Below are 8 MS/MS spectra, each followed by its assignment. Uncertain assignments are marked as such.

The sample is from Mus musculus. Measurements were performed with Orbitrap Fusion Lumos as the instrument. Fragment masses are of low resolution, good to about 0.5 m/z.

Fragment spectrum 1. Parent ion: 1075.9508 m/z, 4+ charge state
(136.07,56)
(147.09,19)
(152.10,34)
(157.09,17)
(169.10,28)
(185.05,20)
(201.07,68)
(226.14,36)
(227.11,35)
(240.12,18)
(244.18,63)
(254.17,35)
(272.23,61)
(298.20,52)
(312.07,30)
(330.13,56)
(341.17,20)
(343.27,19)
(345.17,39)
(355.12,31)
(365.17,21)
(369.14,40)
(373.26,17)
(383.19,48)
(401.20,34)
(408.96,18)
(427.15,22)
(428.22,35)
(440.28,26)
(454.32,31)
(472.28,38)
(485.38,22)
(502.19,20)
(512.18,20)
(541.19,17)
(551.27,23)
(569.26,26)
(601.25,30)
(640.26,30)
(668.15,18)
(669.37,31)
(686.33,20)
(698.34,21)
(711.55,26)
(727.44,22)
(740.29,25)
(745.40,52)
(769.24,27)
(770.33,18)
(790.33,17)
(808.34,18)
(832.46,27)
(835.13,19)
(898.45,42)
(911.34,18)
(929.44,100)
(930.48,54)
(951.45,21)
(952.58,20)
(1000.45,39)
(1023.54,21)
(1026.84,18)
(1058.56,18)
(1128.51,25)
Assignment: no reliable match
Observed mass: 4299.774 Da

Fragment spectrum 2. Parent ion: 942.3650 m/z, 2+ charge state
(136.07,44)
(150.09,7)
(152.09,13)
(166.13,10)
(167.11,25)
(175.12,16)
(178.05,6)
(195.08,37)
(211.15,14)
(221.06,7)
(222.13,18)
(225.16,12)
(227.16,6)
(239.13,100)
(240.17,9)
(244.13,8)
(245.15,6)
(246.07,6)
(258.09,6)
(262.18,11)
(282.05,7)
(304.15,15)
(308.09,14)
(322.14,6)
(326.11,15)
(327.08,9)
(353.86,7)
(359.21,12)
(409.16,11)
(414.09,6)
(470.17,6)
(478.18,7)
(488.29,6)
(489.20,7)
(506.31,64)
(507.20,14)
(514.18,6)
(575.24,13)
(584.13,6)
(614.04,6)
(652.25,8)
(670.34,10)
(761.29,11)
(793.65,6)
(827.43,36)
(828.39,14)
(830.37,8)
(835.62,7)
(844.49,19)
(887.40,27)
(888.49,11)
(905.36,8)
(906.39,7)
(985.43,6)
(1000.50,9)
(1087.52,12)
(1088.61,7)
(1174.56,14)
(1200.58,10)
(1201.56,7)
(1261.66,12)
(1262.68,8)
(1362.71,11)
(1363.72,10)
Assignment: THSTSSS(+79.97)IGSGES(+79.97)PFSR, probability 50%; THSTSS(+79.97)SIGSGES(+79.97)PFSR, probability 25%; THSTSSSIGS(+79.97)GES(+79.97)PFSR, probability 10%; THST(+79.97)SSSIGSGES(+79.97)PFSR, probability 5%
Source protein: Protein NDRG3 (Ndrg3, Q9QYF9)
Observed mass: 1882.715 Da
Assigned peaks (first sequence):
m/z 175.12: y1+
m/z 211.15: a2+
m/z 221.06: b2-H2O+
m/z 222.13: b2-NH3+
m/z 239.13: b2+
m/z 244.13: y2-H2O+
m/z 262.18: y2+
m/z 308.09: b3-H2O+
m/z 326.11: b3+
m/z 409.16: b4-H2O+ or y3+
m/z 488.29: y4-H2O+
m/z 489.20: y4-NH3+
m/z 506.31: y4+
m/z 507.20: y4+ M+1
m/z 514.18: b5+
m/z 575.24: y5-H3PO4+
m/z 670.34: b7-H3PO4+
m/z 761.29: y7-H3PO4+
m/z 905.36: y9-H3PO4+
m/z 985.43: y9-H2O+

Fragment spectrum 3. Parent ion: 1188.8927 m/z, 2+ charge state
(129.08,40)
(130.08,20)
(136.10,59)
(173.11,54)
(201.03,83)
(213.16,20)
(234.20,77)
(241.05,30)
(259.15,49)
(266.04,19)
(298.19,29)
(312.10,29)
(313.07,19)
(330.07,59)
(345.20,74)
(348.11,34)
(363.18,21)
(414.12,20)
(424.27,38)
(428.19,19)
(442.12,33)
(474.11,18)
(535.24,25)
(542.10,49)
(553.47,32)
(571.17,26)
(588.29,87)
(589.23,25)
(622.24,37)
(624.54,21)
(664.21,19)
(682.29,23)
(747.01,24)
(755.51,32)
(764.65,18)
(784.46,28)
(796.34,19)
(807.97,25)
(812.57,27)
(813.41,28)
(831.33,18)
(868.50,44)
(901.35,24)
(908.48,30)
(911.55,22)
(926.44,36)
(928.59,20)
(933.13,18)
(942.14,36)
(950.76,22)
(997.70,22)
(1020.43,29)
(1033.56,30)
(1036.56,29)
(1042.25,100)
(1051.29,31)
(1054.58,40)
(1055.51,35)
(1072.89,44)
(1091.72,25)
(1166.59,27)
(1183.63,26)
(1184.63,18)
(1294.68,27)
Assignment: unidentified
Observed mass: 2375.771 Da

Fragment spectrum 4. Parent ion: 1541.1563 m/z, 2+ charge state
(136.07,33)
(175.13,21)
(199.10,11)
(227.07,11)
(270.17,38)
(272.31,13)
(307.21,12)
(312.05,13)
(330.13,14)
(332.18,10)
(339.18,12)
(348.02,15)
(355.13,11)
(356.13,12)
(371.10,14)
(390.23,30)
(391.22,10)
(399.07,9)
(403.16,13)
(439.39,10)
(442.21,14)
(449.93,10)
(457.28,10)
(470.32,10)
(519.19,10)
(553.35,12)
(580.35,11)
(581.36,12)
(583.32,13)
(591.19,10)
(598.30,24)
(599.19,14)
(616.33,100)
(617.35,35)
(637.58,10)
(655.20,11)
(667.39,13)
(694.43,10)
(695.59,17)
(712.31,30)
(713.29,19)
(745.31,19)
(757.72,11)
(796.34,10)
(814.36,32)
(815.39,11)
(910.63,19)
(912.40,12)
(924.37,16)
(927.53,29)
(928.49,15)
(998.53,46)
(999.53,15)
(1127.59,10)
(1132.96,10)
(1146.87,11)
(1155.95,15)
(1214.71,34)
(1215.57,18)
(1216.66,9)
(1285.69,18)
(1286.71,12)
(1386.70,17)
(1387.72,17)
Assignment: no reliable match
Observed mass: 3080.298 Da

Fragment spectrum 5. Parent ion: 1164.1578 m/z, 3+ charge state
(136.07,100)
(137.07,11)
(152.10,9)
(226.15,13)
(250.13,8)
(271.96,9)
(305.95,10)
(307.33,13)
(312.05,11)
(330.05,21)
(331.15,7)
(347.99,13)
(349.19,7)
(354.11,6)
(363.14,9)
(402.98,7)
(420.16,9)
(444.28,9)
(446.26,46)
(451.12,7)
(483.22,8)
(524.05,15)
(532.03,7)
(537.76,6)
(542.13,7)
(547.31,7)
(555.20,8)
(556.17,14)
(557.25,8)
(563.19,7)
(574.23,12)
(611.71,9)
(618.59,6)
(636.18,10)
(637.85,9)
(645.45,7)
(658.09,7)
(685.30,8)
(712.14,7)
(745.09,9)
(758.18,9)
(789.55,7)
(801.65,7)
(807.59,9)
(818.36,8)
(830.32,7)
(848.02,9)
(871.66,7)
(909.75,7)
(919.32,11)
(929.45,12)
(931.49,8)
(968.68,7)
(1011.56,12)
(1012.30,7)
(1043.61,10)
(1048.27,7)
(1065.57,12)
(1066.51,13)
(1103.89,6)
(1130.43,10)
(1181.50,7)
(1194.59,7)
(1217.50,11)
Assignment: unassigned
Observed mass: 3489.452 Da

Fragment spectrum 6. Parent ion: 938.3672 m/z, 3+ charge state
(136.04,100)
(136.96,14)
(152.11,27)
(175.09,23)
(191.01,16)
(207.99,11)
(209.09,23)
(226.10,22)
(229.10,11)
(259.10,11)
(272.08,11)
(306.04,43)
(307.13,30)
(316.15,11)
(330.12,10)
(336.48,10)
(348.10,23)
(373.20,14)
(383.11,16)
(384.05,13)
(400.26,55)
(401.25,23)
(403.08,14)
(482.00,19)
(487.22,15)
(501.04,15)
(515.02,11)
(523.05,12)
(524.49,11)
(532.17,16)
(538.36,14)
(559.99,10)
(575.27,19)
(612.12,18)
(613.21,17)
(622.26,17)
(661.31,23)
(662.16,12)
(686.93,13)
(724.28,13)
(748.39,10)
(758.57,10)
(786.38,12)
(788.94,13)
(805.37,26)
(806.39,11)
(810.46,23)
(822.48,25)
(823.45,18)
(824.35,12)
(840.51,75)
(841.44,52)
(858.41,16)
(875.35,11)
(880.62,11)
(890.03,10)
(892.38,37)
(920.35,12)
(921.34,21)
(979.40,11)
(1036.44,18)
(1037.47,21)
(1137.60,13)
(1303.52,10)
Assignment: no reliable match
Observed mass: 2812.080 Da

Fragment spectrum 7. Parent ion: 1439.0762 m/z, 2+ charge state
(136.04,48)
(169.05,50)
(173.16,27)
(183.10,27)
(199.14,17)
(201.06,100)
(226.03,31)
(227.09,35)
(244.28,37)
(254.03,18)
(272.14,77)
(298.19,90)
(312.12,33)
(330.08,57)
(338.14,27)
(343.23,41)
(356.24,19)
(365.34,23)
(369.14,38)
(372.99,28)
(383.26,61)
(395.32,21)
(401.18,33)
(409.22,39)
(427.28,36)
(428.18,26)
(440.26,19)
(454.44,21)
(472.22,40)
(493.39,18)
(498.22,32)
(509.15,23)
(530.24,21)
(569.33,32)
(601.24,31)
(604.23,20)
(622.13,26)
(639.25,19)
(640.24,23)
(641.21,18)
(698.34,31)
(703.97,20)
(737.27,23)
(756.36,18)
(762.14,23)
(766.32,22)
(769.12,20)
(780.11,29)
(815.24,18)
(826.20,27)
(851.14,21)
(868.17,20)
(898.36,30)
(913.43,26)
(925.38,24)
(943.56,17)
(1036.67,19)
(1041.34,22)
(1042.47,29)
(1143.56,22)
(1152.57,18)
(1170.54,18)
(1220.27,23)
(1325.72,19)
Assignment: no confident match
Observed mass: 2876.138 Da

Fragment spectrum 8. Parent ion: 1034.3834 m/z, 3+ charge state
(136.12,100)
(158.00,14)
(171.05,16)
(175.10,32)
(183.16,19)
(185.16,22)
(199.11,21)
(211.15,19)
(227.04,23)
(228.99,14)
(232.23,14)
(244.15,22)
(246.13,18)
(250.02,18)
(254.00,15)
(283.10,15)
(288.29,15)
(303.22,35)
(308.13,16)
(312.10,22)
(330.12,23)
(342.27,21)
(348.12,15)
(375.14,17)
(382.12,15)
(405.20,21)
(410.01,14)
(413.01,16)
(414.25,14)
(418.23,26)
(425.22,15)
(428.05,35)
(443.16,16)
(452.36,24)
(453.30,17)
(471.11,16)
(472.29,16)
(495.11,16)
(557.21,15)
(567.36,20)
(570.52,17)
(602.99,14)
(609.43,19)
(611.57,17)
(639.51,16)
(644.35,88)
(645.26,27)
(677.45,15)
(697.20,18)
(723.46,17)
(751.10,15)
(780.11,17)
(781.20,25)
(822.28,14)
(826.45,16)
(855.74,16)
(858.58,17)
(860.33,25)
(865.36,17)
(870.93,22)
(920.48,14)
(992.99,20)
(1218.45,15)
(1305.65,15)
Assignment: unassigned
Observed mass: 3100.128 Da